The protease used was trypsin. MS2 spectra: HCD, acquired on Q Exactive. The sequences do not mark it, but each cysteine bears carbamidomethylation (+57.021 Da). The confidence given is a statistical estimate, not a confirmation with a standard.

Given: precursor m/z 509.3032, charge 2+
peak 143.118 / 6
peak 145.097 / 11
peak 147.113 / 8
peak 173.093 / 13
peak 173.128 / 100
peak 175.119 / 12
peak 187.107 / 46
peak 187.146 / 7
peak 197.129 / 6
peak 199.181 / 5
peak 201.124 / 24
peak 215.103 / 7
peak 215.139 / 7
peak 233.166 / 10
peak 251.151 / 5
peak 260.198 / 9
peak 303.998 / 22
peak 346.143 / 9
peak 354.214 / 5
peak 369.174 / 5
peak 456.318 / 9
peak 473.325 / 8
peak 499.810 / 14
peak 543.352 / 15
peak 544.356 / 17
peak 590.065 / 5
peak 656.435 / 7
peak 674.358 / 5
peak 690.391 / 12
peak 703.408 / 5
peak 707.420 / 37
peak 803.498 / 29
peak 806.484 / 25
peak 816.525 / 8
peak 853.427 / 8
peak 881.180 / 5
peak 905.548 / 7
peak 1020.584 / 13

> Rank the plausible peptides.
DVFLSPVLK (almost certain)

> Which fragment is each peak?
m/z 147.113: y(1)
m/z 187.107: a(2)
m/z 215.103: b(2)
m/z 260.198: y(2)
m/z 456.318: y(4)
m/z 543.352: y(5)
m/z 656.435: y(6)
m/z 803.498: y(7)